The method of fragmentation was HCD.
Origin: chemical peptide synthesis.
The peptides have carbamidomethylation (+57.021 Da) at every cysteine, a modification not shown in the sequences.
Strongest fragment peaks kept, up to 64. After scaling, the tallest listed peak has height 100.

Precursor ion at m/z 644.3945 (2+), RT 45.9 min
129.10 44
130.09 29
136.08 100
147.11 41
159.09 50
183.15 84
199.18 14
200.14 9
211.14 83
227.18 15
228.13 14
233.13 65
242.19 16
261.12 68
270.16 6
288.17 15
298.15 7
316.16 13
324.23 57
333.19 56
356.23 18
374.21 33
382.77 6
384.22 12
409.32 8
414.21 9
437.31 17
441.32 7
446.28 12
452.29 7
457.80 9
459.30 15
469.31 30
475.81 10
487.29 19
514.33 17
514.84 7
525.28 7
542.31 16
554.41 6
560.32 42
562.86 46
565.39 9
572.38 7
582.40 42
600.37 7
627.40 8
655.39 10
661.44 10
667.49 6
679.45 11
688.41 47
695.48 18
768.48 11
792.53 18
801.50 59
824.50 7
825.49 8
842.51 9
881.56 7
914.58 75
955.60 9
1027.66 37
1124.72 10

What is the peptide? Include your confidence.
YPLLLKNIWK 99%

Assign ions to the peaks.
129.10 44 y1-H2O
130.09 29 y1-NH3
136.08 100 Y immonium
147.11 41 y1
159.09 50 W immonium
183.15 84 int. PL-CO
199.18 14 int. LL-CO
200.14 9 int. NI-CO
211.14 83 int. PL
227.18 15 int. LL
228.13 14 int. NI
233.13 65 a2
242.19 16 int. LK
261.12 68 b2
270.16 6 unassigned
288.17 15 unassigned
298.15 7 unassigned
316.16 13 y2-NH3
324.23 57 int. PLL
333.19 56 y2
356.23 18 unassigned
374.21 33 b3
382.77 6 unassigned
384.22 12 unassigned
409.32 8 unassigned
414.21 9 int. NIW
437.31 17 int. PLLL
441.32 7 unassigned
446.28 12 y3
452.29 7 unassigned
457.80 9 y7++
459.30 15 a4
469.31 30 int. LLKN
475.81 10 unassigned
487.29 19 b4
514.33 17 y8++
514.84 7 unassigned
525.28 7 unassigned
542.31 16 y4-H2O
554.41 6 unassigned
560.32 42 y4
562.86 46 y9++
565.39 9 unassigned
572.38 7 a5
582.40 42 unassigned
600.37 7 b5
627.40 8 unassigned
655.39 10 unassigned
661.44 10 unassigned
667.49 6 unassigned
679.45 11 int. PLLLKN
688.41 47 y5
695.48 18 unassigned
768.48 11 unassigned
792.53 18 unassigned
801.50 59 y6
824.50 7 b7-H2O
825.49 8 b7-NH3
842.51 9 b7
881.56 7 unassigned
914.58 75 y7
955.60 9 b8
1027.66 37 y8
1124.72 10 y9